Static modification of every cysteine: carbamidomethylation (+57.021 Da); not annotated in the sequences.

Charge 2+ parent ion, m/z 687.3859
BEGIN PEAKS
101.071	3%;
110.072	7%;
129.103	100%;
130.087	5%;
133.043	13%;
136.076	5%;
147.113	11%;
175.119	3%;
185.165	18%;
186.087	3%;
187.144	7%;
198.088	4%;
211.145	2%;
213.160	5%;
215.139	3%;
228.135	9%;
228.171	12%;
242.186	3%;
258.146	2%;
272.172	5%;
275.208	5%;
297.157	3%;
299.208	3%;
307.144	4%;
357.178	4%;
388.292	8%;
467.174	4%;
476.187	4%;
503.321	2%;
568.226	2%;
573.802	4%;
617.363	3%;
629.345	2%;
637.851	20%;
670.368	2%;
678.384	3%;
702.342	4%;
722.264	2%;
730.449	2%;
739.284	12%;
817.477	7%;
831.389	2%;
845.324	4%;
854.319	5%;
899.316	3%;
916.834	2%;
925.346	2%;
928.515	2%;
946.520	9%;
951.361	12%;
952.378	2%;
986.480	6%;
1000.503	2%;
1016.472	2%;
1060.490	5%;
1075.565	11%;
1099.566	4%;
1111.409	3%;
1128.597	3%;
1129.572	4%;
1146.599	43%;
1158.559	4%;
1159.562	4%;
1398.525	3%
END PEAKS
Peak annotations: y1+ 147.113, y2+ 275.208, y3+ 388.292, y4+ 503.321, y5+ 617.363, y6+ 730.449, y7+ 817.477, y8+ 946.520, y9+ 1075.565, y10+ 1146.599, y10++ 573.802, y11++ 637.851, b2+ 228.171, b3+ 299.208, b9+ 986.480, b10+ 1099.566, y1-H2O+ 129.103, y1-NH3+ 130.087, y8-H2O+ 928.515, y10-H2O+ 1128.597, y10-NH3+ 1129.572, y11-NH3++ 629.345, b2-NH3+ 211.145, prec-H2O++ 678.384
Peptide candidates:
1. VKAEESLNDLKK - 99%
PTMs: none
Elemental formula: C59H104N16O21
Calculated mass: 1372.7562 Da
Mass error: +0.8 ppm
Matched intensity: 59%
Cleavages seen: 11 of 11
From protein: Major antigen-like (LOC116302483, A0A6P8IMP2)
Protein positions: 2453-2464

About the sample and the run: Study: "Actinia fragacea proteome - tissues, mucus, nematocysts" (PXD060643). The material is from Actinia fragacea. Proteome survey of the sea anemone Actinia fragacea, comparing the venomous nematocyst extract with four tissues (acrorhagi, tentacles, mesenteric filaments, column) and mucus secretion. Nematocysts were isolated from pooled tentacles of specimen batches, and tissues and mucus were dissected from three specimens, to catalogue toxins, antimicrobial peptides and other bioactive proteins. Recorded for this sample: extract: SDT buffer protein extract, trypsin digest. The sample was digested using trypsin. Tandem mass spectra were obtained on Q Exactive HF by means of HCD fragmentation.